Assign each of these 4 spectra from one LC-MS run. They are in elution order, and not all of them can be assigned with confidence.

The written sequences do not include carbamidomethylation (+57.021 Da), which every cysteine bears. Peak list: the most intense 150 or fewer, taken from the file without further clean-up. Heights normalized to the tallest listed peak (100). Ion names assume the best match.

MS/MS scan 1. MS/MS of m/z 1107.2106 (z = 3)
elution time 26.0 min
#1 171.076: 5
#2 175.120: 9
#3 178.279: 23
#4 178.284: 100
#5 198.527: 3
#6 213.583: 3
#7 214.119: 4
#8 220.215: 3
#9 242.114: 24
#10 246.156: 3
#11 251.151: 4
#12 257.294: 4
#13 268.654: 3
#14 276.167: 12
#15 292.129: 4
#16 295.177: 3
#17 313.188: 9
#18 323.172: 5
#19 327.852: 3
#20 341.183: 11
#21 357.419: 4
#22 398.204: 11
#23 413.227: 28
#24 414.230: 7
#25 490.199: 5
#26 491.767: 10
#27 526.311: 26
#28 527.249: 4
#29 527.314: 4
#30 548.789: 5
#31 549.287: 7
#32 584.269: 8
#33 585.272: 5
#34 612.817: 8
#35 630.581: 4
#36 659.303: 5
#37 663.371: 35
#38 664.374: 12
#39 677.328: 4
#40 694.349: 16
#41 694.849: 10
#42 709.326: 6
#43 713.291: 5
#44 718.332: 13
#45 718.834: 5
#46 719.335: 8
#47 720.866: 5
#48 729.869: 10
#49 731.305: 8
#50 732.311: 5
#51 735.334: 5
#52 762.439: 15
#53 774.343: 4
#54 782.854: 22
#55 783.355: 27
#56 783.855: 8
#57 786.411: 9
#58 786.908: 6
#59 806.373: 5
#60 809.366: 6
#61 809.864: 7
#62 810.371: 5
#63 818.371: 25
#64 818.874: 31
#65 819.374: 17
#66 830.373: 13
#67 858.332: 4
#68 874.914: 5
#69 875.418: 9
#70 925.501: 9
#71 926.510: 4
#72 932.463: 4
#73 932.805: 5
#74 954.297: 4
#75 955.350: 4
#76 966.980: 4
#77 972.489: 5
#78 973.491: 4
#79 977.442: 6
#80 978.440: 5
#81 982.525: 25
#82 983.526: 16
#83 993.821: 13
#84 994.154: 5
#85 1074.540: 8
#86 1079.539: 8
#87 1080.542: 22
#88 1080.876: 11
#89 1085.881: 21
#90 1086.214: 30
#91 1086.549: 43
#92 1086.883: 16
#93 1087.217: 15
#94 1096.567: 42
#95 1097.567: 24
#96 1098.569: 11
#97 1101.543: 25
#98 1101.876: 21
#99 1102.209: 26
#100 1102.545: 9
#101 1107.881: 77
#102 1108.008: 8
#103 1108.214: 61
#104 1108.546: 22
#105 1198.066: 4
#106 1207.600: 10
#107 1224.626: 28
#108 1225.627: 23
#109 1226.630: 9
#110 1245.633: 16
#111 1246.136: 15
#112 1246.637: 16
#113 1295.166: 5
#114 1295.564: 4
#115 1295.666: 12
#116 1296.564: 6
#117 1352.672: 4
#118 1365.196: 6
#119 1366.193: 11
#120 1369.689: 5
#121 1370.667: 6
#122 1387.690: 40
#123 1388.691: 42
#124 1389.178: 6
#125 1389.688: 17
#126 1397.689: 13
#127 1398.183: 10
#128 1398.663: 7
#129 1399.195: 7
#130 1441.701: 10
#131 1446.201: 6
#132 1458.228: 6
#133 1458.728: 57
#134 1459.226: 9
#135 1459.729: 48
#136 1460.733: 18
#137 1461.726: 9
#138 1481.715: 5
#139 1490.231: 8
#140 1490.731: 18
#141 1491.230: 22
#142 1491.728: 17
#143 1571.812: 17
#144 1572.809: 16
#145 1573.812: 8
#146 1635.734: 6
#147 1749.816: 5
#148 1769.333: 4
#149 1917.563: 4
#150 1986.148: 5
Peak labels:
ion	m/z
y_12	1458.73
y_12 isotope	1459.73
parent-CH4SO+++ 2nd isotope	1086.55
y_11 isotope	1388.69
y_9	1096.57
y_11	1387.69
y_5	663.37
b_16++ isotope	818.87
parent-CH4SO+++ isotope	1086.21
y_3	413.23
y_10	1224.63
b_15++ isotope	783.36
parent-NH3+++ 2nd isotope	1102.21
y_4	526.31
y_8	982.53
b_16++	818.37
parent-NH3+++	1101.54
y_9 isotope	1097.57
y_10 isotope	1225.63
b_15++	782.85
parent-CH4SO+++	1085.88
parent-NH3+++ isotope	1101.88
y_12 2nd isotope	1460.73
y_11 2nd isotope	1389.69
y_13	1571.81
b_16++ 2nd isotope	819.37
parent-CH4SO+++ 3rd isotope	1086.88
y_11++	694.35
y_13 isotope	1572.81
y_8 isotope	983.53
y_6	762.44
b_14++	718.33
y_5 isotope	664.37
y_2	276.17
y_9 2nd isotope	1098.57
y_11++ isotope	694.85
y_8++	491.77
y_12++	729.87
y_10-NH3	1207.60
y_12-NH3	1441.70
y_13++	786.41
parent-NH3+++ 3rd isotope	1102.55
b_17++ isotope	875.42
y_10 2nd isotope	1226.63
y_12 3rd isotope	1461.73
y_7	925.50
y_1	175.12
y_10++	612.82
y_13 2nd isotope	1573.81
b_15++ 2nd isotope	783.86
b_14++ 2nd isotope	719.34
y_9-NH3	1079.54
y_3 isotope	414.23
b_16-NH3++	809.86
y_13++ isotope	786.91
b_14-H2O++	709.33
y_11-NH3	1370.67
b_16	1635.73
b_16-H2O++	809.37
b_17++	874.91
y_11-H2O	1369.69
b_16-NH3++ isotope	810.37
b_14++ isotope	718.83
y_12-H2O++	720.87
y_9++	548.79
internal YQ	292.13
y_4 isotope	527.31
b_15-NH3++	774.34
y_7 isotope	926.51
internal HL	251.15
b_23++	1198.07
b_19++	966.98
Best candidate: EGAIGEGM[Oxidation]VFKDANEALLAYQNGYVHLHTR
Assignment confidence: 0.50
Could also be: EGAIGEGM[Oxidation]VFKDANEAILAYQNGYVHLHTR [0.50]
The I/L forms fit the peaks equally well.
Precursor neutral mass: 3318.610 Da

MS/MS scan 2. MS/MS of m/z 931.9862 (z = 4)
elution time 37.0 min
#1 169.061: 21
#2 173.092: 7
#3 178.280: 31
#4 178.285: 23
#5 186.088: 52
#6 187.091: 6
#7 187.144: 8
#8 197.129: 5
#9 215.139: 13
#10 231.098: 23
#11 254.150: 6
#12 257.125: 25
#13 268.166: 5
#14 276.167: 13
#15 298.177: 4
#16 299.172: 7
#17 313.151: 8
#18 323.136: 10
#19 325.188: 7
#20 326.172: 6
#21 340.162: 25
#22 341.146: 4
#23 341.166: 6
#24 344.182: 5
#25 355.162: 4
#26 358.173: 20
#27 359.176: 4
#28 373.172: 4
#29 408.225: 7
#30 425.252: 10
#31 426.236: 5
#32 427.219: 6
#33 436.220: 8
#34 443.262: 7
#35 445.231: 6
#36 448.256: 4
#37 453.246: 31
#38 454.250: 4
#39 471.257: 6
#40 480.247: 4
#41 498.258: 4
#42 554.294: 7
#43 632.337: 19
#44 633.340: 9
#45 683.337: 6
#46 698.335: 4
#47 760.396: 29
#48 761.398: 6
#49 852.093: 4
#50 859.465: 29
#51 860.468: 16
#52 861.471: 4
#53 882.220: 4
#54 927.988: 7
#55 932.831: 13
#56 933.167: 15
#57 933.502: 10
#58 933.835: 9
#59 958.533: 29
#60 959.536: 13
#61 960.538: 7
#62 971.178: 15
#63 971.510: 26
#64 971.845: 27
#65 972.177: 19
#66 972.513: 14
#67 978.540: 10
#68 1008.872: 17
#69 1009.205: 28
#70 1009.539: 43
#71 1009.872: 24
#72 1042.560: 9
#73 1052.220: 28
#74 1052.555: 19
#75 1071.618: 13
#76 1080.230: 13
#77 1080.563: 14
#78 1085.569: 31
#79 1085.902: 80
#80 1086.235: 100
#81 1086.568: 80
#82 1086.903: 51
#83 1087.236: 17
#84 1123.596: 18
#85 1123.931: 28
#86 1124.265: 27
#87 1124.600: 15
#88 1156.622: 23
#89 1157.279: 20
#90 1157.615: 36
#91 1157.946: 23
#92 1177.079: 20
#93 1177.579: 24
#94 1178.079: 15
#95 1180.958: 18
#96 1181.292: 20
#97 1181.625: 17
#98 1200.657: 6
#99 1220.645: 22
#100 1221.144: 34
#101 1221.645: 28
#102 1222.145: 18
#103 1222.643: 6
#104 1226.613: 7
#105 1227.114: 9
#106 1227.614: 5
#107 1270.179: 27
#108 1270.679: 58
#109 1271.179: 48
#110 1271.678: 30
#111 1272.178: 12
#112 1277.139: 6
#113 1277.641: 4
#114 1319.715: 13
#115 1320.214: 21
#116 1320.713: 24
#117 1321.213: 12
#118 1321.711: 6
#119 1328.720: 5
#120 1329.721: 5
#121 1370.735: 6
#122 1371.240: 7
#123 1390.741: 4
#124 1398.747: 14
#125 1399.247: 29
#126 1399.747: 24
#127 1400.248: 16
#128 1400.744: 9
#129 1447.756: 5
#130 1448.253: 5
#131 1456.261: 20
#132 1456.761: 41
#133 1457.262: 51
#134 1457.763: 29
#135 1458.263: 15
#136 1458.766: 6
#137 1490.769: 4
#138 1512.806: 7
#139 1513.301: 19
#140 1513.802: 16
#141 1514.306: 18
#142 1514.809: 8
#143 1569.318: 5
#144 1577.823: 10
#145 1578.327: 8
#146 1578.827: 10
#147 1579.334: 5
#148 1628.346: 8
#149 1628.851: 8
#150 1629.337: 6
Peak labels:
ion	m/z
y_29+++ 2nd isotope	1086.24
y_29+++ isotope	1085.90
y_29+++ 3rd isotope	1086.57
y_22++ isotope	1270.68
b_2	186.09
y_26++ 2nd isotope	1457.26
y_22++ 2nd isotope	1271.18
y_27+++ 2nd isotope	1009.54
y_26++ isotope	1456.76
y_21++ isotope	1221.14
b_5-H2O	453.25
y_29+++	1085.57
y_22++ 3rd isotope	1271.68
y_26++ 3rd isotope	1457.76
y_7	760.40
y_8	859.47
y_25++ isotope	1399.25
y_9	958.53
y_27+++ isotope	1009.21
y_21++ 2nd isotope	1221.65
y_26+++ 2nd isotope	971.85
y_22++	1270.18
y_26+++ isotope	971.51
b_3	257.13
b_4-H2O	340.16
y_23++ 2nd isotope	1320.71
y_25++ 2nd isotope	1399.75
y_27+++ 3rd isotope	1009.87
internal TE	231.10
y_21++	1220.65
b_2-NH3	169.06
y_23++ isotope	1320.21
b_4	358.17
y_26++	1456.26
y_26+++ 3rd isotope	972.18
y_6	632.34
y_27++ isotope	1513.30
y_21++ 3rd isotope	1222.15
y_27++ 3rd isotope	1514.31
y_27+++	1008.87
y_8 isotope	860.47
y_27++ 2nd isotope	1513.80
y_25++ 3rd isotope	1400.25
y_26+++	971.18
y_25++	1398.75
y_2	276.17
y_23++	1319.72
y_10	1071.62
internal TI	215.14
y_9 isotope	959.54
y_23++ 3rd isotope	1321.21
y_18++	1042.56
y_6 isotope	633.34
internal TI-CO	187.14
y_9 2nd isotope	960.54
internal AT	173.09
b_6-H2O	554.29
y_27++	1512.81
a_5	443.26
internal TITE	445.23
y_11	1200.66
b_2 isotope	187.09
b_4-H2O isotope	341.17
b_7-H2O	683.34
internal ITE-H2O	326.17
b_5	471.26
y_7 isotope	761.40
internal ITE	344.18
y_26-NH3++	1447.76
internal TI-H2O	197.13
y_12 isotope	1329.72
y_12	1328.72
y_26-NH3++ isotope	1448.25
internal DGTV	373.17
y_8 2nd isotope	861.47
b_4 isotope	359.18
b_5-H2O isotope	454.25
b_4-NH3	341.15
Best candidate: GQATITEIDGTVVEINEVRDKQQEIVVQGAVETR
Assignment confidence: 0.99
Share of listed intensity explained: 66%
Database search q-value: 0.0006
Precursor neutral mass: 3723.916 Da

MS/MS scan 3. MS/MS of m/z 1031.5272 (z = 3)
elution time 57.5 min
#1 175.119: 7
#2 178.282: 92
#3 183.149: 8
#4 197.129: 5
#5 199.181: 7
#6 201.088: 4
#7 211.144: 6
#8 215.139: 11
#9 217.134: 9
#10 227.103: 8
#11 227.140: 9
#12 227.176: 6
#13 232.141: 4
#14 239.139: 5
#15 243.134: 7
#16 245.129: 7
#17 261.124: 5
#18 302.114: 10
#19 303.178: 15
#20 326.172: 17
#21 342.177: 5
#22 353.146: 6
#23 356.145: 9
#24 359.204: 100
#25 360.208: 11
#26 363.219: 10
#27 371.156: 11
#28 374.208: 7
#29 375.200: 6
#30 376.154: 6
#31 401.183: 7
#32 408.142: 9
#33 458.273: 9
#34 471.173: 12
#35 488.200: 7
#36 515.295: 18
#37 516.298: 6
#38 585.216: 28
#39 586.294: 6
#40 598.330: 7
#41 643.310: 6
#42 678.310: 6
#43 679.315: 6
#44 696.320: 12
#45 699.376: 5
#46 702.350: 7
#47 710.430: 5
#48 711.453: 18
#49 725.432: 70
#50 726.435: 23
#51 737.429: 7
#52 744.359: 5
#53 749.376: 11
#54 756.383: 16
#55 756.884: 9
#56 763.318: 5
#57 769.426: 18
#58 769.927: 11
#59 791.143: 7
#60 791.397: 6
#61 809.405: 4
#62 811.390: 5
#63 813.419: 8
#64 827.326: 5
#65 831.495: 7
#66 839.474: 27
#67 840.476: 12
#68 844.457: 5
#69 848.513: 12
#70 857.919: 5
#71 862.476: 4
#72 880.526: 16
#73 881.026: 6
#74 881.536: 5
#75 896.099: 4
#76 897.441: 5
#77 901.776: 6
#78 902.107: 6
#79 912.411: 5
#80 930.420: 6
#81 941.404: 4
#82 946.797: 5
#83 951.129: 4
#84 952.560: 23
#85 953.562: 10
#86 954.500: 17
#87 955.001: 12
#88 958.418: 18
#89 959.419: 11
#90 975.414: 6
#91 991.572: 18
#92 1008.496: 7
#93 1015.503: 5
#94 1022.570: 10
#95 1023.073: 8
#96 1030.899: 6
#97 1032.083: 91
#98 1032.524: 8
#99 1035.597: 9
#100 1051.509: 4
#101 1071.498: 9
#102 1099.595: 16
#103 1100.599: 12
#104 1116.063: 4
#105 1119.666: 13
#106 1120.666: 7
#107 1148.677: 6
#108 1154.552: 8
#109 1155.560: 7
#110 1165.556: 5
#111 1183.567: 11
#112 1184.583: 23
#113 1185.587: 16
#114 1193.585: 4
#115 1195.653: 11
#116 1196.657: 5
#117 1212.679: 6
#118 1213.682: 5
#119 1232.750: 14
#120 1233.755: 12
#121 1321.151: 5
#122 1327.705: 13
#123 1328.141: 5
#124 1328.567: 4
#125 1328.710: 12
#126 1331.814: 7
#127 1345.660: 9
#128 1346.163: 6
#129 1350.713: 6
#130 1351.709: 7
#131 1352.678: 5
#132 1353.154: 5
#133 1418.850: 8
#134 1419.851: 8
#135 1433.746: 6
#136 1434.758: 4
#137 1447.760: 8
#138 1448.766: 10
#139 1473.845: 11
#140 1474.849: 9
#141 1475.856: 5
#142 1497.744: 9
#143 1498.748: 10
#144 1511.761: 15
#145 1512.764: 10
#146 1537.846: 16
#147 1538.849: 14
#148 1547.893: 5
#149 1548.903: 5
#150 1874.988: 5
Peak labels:
ion	m/z
y_3	359.20
y_7	725.43
y_8	839.47
y_7 isotope	726.44
y_9	952.56
y_14++	769.43
y_5	515.30
internal LPD	326.17
y_18++	954.50
y_14	1537.85
y_10	1099.60
y_14 isotope	1538.85
y_12	1327.71
y_8 isotope	840.48
y_18++ isotope	955.00
y_10 isotope	1100.60
y_12 isotope	1328.71
internal PEED	471.17
y_14++ isotope	769.93
y_14-CH4SO	1473.85
internal PDGT	371.16
y_3 isotope	360.21
y_11-NH3	1195.65
y_7++	363.22
y_9 isotope	953.56
internal PEE	356.15
y_10-CH4SO	1035.60
y_4	458.27
y_14-CH4SO isotope	1474.85
y_1	175.12
a_2	199.18
y_11-NH3++	598.33
y_14-CH4SO++	737.43
y_5 isotope	516.30
y_11	1212.68
b_2	227.18
internal DIM[Oxidation]	376.15
internal PIDIM[Oxidation]	586.29
y_11-CH4SO	1148.68
y_3-NH3	342.18
y_11-NH3 isotope	1196.66
y_11 isotope	1213.68
internal PIDIM[Oxidation]L	699.38
y_14-CH4SO 2nd isotope	1475.86
Best candidate: ILPEEDMPFLPDGTPIDIM[Oxidation]LNPLGVPSR
Assignment confidence: 0.90
Share of listed intensity explained: 38%
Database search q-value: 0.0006
Precursor neutral mass: 3091.560 Da

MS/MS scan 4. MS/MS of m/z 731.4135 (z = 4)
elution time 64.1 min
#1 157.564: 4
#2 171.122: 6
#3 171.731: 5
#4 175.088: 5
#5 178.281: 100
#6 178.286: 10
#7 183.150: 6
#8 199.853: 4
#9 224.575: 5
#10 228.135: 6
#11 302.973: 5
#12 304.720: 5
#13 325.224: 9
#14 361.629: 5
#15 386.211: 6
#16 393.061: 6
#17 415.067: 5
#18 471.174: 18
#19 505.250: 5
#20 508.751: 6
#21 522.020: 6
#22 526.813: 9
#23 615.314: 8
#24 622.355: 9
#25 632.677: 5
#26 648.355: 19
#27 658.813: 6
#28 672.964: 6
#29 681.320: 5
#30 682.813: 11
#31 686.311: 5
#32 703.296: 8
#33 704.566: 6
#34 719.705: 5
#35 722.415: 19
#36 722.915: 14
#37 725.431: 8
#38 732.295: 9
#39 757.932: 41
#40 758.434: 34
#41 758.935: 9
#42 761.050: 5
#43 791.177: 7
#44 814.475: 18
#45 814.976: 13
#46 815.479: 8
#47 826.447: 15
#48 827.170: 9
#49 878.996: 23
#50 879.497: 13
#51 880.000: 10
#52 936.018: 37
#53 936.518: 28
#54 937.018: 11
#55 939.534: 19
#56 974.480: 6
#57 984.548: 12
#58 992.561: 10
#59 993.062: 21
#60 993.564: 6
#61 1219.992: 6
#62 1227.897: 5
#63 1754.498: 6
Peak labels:
ion	m/z
y_14++	757.93
y_17++	936.02
y_14++ isotope	758.43
y_17++ isotope	936.52
y_16++	879.00
y_18++ isotope	993.06
b_11++	648.36
y_13++	722.42
b_8	939.53
y_15++	814.48
b_7	826.45
y_13++ isotope	722.92
y_15++ isotope	814.98
y_16++ isotope	879.50
y_17++ 2nd isotope	937.02
y_18++	992.56
y_16++ 2nd isotope	880.00
b_3	325.22
y_11++	622.36
b_9++	526.81
y_14++ 2nd isotope	758.94
y_15++ 2nd isotope	815.48
internal PFQEL	615.31
y_18++ 2nd isotope	993.56
Best candidate: KPVPFQELLNEIASLLGVKKEELGDR
Assignment confidence: 0.90
Share of listed intensity explained: 53%
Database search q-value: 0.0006
Precursor neutral mass: 2921.625 Da

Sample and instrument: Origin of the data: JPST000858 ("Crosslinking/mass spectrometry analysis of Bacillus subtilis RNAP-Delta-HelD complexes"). Sample details: organism: Bacillus subtilis; material: purified RNA polymerase complex; genotype: RNAP from helD and rpoE (delta) deletion strain; treatment: delta and HelD added; extract: SEC-enriched crosslinked peptides; fraction: SEC fraction 5. Proteins were proteolysed with trypsin. The instrument was Orbitrap Fusion Lumos.